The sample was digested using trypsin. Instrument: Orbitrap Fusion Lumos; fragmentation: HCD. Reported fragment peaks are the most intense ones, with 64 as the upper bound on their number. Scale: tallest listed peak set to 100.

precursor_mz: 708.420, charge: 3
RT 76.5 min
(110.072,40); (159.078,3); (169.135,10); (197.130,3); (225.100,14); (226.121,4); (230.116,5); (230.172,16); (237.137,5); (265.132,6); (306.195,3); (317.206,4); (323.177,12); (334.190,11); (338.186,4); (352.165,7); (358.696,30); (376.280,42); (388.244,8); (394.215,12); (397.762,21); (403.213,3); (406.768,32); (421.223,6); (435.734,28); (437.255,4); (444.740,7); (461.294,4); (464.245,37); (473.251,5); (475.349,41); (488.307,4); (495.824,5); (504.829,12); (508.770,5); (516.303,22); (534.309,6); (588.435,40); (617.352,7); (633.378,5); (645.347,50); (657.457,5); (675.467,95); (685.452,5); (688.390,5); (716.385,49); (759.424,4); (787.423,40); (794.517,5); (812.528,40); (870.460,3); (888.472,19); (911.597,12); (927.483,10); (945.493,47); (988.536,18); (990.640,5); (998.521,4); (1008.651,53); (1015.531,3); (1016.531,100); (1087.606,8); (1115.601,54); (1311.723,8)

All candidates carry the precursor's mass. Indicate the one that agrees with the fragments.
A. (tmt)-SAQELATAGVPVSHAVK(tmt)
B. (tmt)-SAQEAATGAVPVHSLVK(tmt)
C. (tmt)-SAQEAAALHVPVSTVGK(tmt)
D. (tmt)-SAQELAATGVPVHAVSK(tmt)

B
Totals of matched b and y ions: 6 for A, 20 for B, 7 for C and 5 for D.

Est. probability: 99%
Interpreted peaks:
1016.531,b9
675.467,y4
1115.601,b10
1008.651,y7
645.347,b4
716.385,b5
945.493,b8
376.280,y1
475.349,y2
588.435,y3
787.423,b6
812.528,y5
110.072,imm(H)
406.768,y5^2
516.303,b3
397.762,y5-H2O^2
888.472,b7
988.536,a9
230.172,intact tag
225.100,HS internal
504.829,y7^2
911.597,y6
334.190,PVH internal
169.135,VP-CO internal
927.483,b8-H2O
1087.606,a10
1311.723,b12
388.244,b2
617.352,a4
421.223,PVHS internal
534.309,PVHSL internal
657.457,y4-H2O
990.640,y7-H2O
230.116,ATG internal
633.378,PVHSLV internal
237.137,VH internal
688.390,a5
495.824,y7-H2O^2
794.517,y5-H2O
437.255,VHSL internal
317.206,b1
338.186,HSL internal
759.424,a6
488.307,a3
998.521,b9-H2O
870.460,b7-H2O
197.130,VP internal
159.078,TG internal